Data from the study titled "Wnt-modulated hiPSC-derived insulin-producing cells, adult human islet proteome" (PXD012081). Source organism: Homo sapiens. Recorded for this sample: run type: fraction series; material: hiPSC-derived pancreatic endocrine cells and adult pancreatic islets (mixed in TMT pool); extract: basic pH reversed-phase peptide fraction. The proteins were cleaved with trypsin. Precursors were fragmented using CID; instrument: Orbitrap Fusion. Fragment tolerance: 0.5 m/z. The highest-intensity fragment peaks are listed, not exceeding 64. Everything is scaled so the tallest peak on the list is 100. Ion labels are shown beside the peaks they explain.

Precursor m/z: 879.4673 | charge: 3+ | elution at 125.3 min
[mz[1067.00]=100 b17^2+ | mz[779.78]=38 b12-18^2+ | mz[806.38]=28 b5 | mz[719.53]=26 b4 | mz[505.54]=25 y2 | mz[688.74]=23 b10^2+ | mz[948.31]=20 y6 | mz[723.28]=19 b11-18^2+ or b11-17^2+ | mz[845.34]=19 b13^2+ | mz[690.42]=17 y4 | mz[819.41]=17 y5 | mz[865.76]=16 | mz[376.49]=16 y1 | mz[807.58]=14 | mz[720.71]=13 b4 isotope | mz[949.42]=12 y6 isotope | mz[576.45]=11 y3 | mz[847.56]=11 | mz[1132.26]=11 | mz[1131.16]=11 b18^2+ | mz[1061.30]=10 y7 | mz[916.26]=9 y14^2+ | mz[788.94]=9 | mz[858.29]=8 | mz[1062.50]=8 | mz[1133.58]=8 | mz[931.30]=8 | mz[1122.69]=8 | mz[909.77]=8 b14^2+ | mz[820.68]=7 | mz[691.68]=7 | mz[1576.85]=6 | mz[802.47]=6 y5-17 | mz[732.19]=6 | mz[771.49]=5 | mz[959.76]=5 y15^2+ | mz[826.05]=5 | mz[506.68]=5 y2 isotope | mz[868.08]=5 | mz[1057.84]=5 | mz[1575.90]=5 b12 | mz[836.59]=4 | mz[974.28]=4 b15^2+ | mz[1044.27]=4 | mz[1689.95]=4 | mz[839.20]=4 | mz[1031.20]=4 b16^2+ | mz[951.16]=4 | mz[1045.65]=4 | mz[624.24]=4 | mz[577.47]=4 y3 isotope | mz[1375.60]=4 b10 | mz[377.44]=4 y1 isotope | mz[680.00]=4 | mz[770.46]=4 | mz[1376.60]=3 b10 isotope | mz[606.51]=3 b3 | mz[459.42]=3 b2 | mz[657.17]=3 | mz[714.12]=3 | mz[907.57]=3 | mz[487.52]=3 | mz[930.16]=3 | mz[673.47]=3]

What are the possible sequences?
[TMT6plex]-TQFLSPTQNESLLEENAEK[TMT6plex]
How sure: 99%
Not ruled out: -

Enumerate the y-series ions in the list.
y1, y2, y3, y4, y5, y6, y7, y14 and y15.